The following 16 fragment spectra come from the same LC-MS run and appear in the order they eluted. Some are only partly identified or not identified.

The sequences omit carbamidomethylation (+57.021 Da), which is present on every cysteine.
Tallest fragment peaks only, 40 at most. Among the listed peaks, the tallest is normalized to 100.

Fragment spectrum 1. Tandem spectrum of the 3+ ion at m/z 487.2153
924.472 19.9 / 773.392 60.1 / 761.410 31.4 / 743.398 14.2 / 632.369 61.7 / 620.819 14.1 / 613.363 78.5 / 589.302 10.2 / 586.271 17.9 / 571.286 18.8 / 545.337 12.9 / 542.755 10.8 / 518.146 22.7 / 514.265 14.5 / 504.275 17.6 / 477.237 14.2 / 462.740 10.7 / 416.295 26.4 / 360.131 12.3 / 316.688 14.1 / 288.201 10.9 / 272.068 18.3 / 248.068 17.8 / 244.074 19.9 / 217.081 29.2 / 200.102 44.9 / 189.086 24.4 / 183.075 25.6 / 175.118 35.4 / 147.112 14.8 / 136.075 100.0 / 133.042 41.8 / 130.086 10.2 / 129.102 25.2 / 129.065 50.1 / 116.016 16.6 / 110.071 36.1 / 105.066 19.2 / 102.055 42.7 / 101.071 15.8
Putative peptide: QCSCYESELRK (confident, 99%)
Modified residues: only the fixed ones
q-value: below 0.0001
Observed mass: 1458.624 Da
Order not shown by the fragments: Q1-C2, L9-R10
Fragment annotation:
mz,ion
101.071,a1
102.055,immonium E
129.102,y1-H2O
130.086,y1-NH3
133.042,immonium C(cam)
136.075,immonium Y
147.112,y1
272.068,b2-NH3
316.688,y5++
416.295,y3
462.740,y7++
518.146,b4-H2O
542.755,y8++
545.337,y4
586.271,y9++
632.369,y5
743.398,y6-H2O
761.410,y6
924.472,y7

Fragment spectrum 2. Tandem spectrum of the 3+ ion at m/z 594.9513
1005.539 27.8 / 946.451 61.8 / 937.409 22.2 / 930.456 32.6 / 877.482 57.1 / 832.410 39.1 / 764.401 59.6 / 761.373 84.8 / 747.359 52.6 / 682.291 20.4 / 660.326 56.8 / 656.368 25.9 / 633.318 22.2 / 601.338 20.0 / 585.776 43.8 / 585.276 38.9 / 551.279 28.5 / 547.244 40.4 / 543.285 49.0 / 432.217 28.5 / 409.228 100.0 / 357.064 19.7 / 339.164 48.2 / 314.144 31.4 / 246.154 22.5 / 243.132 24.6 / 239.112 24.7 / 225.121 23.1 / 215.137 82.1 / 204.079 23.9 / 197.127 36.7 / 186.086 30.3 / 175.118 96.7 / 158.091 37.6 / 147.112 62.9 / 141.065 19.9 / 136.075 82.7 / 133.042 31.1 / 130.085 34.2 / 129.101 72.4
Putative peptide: WATHGEPSAVNSHPHR (probable, 90%)
Modified residues: none
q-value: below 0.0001
Observed mass: 1781.832 Da
Order not shown by the fragments: W1-E6, P7-A9, S12-H13, P14-H15
Fragment annotation:
mz,ion
158.091,y1-NH3
175.118,y1
409.228,y3
551.279,y10++
633.318,y5
682.291,b6
747.359,y6
937.409,b9

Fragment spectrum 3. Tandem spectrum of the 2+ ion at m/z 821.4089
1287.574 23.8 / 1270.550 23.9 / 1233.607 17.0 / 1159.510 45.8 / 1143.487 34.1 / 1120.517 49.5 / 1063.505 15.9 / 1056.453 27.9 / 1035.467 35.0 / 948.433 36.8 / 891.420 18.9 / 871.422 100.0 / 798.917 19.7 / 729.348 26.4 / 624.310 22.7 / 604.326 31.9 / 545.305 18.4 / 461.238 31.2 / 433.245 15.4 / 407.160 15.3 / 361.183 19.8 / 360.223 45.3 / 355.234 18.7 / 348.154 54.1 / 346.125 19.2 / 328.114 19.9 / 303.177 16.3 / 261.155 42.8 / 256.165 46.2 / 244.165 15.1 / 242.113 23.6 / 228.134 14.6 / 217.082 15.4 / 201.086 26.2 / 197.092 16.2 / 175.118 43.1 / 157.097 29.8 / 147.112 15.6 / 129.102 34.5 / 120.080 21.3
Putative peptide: GVVVQCQPGGAVEADR (probable, 90%)
Modified residues: only the fixed ones
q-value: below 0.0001
Observed mass: 1640.803 Da
Order not shown by the fragments: G1-V2, C6-Q7, P8-E13, A14-D15
Fragment annotation:
mz,ion
129.102,a2
157.097,b2
175.118,y1
228.134,internal GAV
256.165,b3
355.234,b4
361.183,y3
871.422,y9
1159.510,y11
1270.550,y12-NH3
1287.574,y12

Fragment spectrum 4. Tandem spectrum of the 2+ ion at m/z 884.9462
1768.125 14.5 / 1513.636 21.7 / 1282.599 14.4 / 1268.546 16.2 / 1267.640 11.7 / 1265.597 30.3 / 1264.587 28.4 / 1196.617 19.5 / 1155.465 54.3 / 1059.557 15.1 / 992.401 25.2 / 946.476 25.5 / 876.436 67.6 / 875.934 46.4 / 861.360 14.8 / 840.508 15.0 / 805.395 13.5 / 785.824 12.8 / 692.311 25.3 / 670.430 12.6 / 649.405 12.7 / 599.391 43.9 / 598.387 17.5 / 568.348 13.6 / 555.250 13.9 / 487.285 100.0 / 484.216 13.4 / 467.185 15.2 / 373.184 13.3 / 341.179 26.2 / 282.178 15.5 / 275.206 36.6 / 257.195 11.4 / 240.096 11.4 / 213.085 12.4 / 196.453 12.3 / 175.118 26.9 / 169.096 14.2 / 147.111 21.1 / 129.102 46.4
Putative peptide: EPFQAHLAATTDPDKK (probable, 90%)
Modified residues: none
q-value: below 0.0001
Observed mass: 1767.878 Da
Order not shown by the fragments: E1-Q4, A8-D12, P13-D14
Fragment annotation:
mz,ion
129.102,y1-H2O
147.111,y1
213.085,internal DP
257.195,y2-H2O
275.206,y2
341.179,internal PDK
373.184,internal PFQ
484.216,b4-H2O
487.285,y4
555.250,b5-H2O
692.311,b6-H2O
805.395,b7-H2O
875.934,parent-H2O++
876.436,parent-NH3++
946.476,y9
1059.557,y10
1196.617,y11
1264.587,b12-H2O
1265.597,b12-H2O iso1
1267.640,y12
1282.599,b12

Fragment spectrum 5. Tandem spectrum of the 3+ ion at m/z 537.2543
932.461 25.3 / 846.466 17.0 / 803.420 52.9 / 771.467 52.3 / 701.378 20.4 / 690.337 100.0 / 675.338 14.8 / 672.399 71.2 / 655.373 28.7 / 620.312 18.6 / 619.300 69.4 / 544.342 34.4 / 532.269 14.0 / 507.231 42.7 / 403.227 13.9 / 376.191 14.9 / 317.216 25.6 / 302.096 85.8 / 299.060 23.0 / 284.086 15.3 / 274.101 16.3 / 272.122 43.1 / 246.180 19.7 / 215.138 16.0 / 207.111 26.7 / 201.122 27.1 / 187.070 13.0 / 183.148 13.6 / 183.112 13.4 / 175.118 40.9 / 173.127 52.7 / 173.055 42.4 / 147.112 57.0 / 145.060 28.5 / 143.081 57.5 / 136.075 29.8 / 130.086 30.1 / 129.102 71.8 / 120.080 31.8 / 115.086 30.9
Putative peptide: TVTSQEENTLMSNR (probable, 90%)
Modified residues: none
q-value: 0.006
Observed mass: 1608.741 Da
Order not shown by the fragments: T1-V2, T3-T9, S12-N13
Fragment annotation:
mz,ion
173.127,a2
175.118,y1
183.112,b2-H2O
201.122,b2
376.191,y3
507.231,y4
620.312,y5

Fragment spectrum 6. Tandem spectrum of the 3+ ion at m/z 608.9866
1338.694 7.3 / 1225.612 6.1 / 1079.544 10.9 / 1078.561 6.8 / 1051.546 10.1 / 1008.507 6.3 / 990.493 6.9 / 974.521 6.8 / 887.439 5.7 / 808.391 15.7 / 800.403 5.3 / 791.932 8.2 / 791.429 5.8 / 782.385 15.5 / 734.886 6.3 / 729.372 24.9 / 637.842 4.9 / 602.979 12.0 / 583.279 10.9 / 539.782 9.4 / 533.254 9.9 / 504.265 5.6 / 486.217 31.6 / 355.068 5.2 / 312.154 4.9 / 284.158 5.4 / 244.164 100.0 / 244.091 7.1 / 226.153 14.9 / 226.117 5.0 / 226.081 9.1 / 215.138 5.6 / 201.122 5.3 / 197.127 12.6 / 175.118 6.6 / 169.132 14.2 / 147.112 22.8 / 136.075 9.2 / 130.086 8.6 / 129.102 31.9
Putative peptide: QDISRPQLSAPVSSDPK (confident, 99%)
Modified residues: none
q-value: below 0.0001
Observed mass: 1823.938 Da
Order not shown by the fragments: Q1-D2, S4-L8, P11-V12, S13-D15
Fragment annotation:
mz,ion
129.102,y1-H2O
130.086,y1-NH3
147.112,y1
169.132,internal PV-CO
197.127,internal PV
201.122,internal IS
226.081,b2-H2O
226.117,internal PQ
226.153,y2-H2O
244.091,b2
244.164,y2
284.158,internal PVS
486.217,internal PVSSD
504.265,b9-H2O++
533.254,y5
539.782,b10-H2O++
583.279,b5-NH3
602.979,parent-H2O+++
637.842,b12-H2O++
729.372,y7
734.886,y14++
782.385,b15-H2O++
791.429,y15++
791.932,y15++ iso1
800.403,y8
808.391,b7-NH3
887.439,y9
1008.507,b9-NH3
1078.561,b10-H2O
1079.544,b10-NH3

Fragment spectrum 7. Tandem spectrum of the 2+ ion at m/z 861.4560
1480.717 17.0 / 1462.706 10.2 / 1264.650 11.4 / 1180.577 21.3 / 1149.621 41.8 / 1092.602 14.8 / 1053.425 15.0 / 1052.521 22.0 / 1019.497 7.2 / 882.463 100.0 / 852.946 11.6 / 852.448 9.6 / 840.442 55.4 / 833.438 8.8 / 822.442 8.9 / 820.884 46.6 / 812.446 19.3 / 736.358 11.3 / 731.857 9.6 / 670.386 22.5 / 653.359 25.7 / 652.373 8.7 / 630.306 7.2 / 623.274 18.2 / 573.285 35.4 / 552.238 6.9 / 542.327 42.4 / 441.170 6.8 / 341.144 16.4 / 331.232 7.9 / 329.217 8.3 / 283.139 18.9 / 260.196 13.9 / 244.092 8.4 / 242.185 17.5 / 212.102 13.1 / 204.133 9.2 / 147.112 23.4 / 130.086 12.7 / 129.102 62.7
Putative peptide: KLSEDGPIPDQPNAIK (confident, 99%)
Modified residues: none
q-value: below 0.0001
Observed mass: 1720.897 Da
Order not shown by the fragments: K1-L2, P7-I8, P9-D10, P12-N13
Fragment annotation:
mz,ion
129.102,y1-H2O
130.086,y1-NH3
147.112,y1
212.102,internal PN
242.185,b2
244.092,internal DQ
260.196,y2
283.139,internal PNA
329.217,b3
331.232,y3
341.144,internal PDQ
542.327,y5
552.238,internal PDQPN
573.285,b5
623.274,internal PDQPNA
630.306,b6
653.359,y6-NH3
670.386,y6
731.857,b14++
812.446,a8
840.442,b8
852.448,parent-H2O++
852.946,parent-NH3++
882.463,y8
1052.521,b10
1092.602,y10
1149.621,y11
1180.577,b11
1264.650,y12
1462.706,b14
1480.717,y14

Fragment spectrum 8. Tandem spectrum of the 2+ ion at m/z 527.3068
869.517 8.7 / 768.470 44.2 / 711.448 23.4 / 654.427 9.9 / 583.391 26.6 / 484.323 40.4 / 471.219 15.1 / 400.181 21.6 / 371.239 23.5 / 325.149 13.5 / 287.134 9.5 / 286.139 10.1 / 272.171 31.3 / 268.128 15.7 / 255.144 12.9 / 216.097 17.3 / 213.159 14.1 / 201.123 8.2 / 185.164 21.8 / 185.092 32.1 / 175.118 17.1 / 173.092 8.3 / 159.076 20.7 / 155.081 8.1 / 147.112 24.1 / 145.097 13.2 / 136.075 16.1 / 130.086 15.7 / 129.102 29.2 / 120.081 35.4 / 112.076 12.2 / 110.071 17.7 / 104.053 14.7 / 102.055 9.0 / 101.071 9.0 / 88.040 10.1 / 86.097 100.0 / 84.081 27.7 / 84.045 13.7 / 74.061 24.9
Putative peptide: SPSQVGLPLR (probable, 85%)
Modified residues: none
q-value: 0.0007
Observed mass: 1052.599 Da
Order not shown by the fragments: S1-P2, S3-Q4, V5-L9
Fragment annotation:
mz,ion
84.045,immonium Q-NH3
86.097,immonium L/I
101.071,immonium Q
175.118,y1
185.092,b2
400.181,b4
654.427,y6
869.517,y8

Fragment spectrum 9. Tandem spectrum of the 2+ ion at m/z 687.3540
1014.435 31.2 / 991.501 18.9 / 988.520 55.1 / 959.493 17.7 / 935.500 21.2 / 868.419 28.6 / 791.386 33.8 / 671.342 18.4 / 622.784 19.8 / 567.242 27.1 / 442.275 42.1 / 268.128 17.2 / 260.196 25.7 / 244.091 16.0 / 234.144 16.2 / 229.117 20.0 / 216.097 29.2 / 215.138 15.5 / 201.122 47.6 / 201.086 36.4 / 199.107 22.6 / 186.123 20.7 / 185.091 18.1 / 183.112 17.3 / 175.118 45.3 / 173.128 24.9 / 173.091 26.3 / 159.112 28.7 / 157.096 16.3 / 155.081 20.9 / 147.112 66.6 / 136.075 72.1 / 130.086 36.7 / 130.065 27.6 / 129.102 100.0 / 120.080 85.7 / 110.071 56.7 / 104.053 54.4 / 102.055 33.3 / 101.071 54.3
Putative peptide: TGGHLSTHLSAHR (likely, 65%)
Observed mass: 1372.693 Da
Fragment annotation:
mz,ion
110.071,immonium H
175.118,y1
216.097,b3
791.386,b8
991.501,b10

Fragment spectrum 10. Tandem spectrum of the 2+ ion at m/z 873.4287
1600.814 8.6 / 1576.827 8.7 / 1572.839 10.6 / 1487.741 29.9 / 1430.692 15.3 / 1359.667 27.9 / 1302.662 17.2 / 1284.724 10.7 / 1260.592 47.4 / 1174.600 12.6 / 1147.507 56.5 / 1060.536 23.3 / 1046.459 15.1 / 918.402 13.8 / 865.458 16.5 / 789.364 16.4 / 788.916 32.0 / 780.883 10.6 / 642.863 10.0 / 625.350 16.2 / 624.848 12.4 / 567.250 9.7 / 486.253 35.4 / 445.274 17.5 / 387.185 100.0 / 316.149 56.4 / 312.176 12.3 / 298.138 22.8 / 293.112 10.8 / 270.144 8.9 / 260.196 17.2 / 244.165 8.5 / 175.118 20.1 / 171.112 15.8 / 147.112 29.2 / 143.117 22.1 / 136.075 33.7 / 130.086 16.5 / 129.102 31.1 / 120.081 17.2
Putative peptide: [Acetyl]-SSVAVLTQESFNEHR (confident, 99%)
Modified residues: acetylation on the N-terminus
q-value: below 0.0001
Observed mass: 1744.843 Da
Order not shown by the fragments: S1-V3, S10-E13
Fragment annotation:
mz,ion
120.081,immonium F
175.118,y1
298.138,b3-H2O
312.176,y2
316.149,b3
387.185,b4
486.253,b5
789.364,y6
918.402,y7
1046.459,y8
1147.507,y9
1260.592,y10
1359.667,y11
1430.692,y12
Likely interfering peptide: AVYEAELRELQGQIK (2+), giving y1 147.112, b2 171.112, y2 260.196, y4 445.274, b10 1174.600, y11 1284.724, b11 1302.662, b13 1487.741, y13 1576.827

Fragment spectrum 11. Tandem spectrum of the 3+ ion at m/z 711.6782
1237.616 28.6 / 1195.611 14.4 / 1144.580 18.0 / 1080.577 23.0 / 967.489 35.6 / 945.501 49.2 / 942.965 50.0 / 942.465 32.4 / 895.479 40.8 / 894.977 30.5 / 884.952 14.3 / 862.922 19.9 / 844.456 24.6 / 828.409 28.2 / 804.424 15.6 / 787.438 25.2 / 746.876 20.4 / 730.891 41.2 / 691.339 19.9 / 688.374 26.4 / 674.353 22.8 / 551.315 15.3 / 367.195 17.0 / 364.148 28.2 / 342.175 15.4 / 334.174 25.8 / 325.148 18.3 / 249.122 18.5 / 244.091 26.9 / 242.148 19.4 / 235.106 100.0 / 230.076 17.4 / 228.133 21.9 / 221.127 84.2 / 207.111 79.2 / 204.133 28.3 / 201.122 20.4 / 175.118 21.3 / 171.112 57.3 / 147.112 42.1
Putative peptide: YAVAVNDYGTEYVHSFIGK (probable, 90%)
Modified residues: none
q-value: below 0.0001
Observed mass: 2132.013 Da
Order not shown by the fragments: Y1-A2, A4-Y8, G9-Y12, S15-I17
Fragment annotation:
mz,ion
147.112,y1
204.133,y2
207.111,a2
235.106,b2
242.148,internal AVA
334.174,b3
551.315,y5
688.374,y6
787.438,y7
1237.616,y11

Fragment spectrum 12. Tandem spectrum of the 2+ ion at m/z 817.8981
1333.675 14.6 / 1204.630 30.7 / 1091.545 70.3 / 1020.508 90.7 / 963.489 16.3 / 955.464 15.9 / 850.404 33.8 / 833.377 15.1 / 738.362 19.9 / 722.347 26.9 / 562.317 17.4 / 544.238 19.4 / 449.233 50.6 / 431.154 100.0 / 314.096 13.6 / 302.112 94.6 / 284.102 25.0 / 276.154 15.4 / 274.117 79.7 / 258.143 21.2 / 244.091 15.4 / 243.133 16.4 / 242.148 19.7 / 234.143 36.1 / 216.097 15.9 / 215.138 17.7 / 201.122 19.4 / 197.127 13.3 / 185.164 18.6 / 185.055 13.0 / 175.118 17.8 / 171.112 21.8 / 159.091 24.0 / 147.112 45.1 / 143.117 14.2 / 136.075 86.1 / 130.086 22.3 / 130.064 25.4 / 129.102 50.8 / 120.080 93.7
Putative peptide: DWELAGLQCISQSK (confident, 99%)
Modified residues: only the fixed ones
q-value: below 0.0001
Observed mass: 1633.782 Da
Order not shown by the fragments: D1-W2, S11-Q12
Fragment annotation:
mz,ion
129.102,y1-H2O
130.086,y1-NH3
143.117,internal GL-CO
147.112,y1
159.091,immonium W
171.112,internal GL
201.122,internal IS
215.138,internal EL-CO
216.097,internal SQ
234.143,y2
242.148,internal LQ
243.133,internal EL
274.117,a2
284.102,b2-H2O
302.112,b2
431.154,b3
449.233,y4
544.238,b4
562.317,y5
722.347,y6
833.377,y7-NH3
850.404,y7
963.489,y8
1020.508,y9
1091.545,y10
1204.630,y11
1333.675,y12

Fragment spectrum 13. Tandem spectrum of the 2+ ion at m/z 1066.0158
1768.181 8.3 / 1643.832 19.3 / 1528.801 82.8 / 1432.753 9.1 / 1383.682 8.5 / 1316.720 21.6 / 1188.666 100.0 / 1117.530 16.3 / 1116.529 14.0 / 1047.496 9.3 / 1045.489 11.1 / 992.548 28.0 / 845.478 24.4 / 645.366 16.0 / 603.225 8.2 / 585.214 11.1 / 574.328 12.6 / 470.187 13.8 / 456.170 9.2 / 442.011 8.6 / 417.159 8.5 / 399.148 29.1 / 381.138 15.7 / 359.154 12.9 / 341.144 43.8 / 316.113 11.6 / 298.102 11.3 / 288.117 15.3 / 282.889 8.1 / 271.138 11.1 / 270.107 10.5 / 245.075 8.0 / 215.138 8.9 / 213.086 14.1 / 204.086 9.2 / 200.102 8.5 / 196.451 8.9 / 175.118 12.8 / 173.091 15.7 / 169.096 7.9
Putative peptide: EDATADPDQPVFSLAAQVTR (confident, 99%)
Modified residues: none
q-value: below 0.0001
Observed mass: 2130.017 Da
Order not shown by the fragments: E1-D2, P7-D8, P10-V11, S13-L14, A16-T19
Fragment annotation:
mz,ion
173.091,internal AT
175.118,y1
200.102,internal AQ
213.086,internal DP
245.075,b2
271.138,internal AAQ
288.117,a3
298.102,b3-H2O
316.113,b3
341.144,internal PDQ
359.154,internal DATA
399.148,b4-H2O
417.159,b4
456.170,internal DPDQ
470.187,b5-H2O
574.328,y5
585.214,b6-H2O
603.225,b6
645.366,y6
845.478,y8
992.548,y9
1188.666,y11
1316.720,y12
1528.801,y14
1643.832,y15

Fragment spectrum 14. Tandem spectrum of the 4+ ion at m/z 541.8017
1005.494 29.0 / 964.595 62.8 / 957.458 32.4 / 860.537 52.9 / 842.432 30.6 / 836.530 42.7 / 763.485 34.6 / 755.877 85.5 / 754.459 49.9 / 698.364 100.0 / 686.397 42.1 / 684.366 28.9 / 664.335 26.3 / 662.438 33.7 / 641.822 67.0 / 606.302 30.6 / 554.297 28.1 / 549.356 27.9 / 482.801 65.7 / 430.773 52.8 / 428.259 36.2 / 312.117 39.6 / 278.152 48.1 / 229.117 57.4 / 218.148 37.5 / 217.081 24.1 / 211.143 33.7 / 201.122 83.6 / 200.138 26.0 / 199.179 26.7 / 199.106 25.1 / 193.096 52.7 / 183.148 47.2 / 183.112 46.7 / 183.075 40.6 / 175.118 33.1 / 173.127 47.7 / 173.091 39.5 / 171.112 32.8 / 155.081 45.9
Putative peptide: ISEAKDDDVELLGHLLVVAK (possible, 60%)
Observed mass: 2163.178 Da
Fragment annotation:
mz,ion
173.127,a2
183.112,b2-H2O
200.138,y2-H2O
201.122,b2
218.148,y2
684.366,y19+++
836.530,y8

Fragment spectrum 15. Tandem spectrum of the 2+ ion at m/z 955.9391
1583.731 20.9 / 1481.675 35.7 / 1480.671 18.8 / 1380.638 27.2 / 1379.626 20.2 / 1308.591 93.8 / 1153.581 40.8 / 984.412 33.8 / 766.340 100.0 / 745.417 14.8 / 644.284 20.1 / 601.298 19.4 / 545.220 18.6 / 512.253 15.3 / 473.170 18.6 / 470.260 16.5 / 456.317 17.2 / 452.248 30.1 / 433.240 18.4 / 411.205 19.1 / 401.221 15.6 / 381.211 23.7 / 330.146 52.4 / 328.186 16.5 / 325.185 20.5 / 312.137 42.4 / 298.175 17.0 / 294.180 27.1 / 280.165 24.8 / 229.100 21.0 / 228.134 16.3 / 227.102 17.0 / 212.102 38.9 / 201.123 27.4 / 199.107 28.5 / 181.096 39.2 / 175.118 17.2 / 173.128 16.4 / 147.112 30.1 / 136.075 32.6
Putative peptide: MPTITGPNISM[Oxidation]PDMDFK (possible, 50%) or MPTITGPNISMPDM[Oxidation]DFK (possible, 40%)
Observed mass: 1909.864 Da
Fragment annotation (best match):
mz,ion
147.112,y1
229.100,b2
294.180,y2
312.137,b3-H2O
330.146,b3
601.298,b6

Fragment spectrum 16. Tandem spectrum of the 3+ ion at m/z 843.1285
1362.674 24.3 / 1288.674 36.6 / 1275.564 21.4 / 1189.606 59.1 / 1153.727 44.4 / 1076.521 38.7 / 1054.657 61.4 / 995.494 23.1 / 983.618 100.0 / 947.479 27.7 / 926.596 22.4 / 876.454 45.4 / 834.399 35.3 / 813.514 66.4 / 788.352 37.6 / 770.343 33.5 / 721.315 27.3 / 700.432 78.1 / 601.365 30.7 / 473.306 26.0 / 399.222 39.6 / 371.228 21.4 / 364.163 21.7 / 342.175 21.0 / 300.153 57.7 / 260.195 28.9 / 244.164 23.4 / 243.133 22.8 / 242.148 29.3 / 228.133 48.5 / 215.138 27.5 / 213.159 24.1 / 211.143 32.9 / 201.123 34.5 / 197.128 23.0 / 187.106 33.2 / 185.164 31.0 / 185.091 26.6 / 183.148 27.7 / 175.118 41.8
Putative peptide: EGVCAASLPTTMGVVAGILVQNVLK (probable, 90%)
Modified residues: only the fixed ones
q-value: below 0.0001
Observed mass: 2526.364 Da
Order not shown by the fragments: E1-L8, P9-G13, N22-V23, L24-K25
Fragment annotation:
mz,ion
228.133,internal VAG
242.148,internal AGI
260.195,y2
300.153,internal PTT
342.175,internal VQN
399.222,internal SLPT
473.306,y4
601.365,y5
700.432,y6
770.343,b8-H2O
788.352,b8
813.514,y7
926.596,y8
983.618,y9
1054.657,y10
1153.727,y11
1275.564,b13

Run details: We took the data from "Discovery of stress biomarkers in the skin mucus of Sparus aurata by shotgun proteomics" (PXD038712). Sample origin: Sparus aurata. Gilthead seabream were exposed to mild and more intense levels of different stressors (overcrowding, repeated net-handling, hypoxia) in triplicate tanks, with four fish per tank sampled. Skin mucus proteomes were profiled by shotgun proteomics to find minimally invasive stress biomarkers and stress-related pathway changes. The sample: material: skin mucus; treatment: hypoxia. The protein sample was treated with trypsin for digestion. Measurements were performed with Q Exactive as the instrument.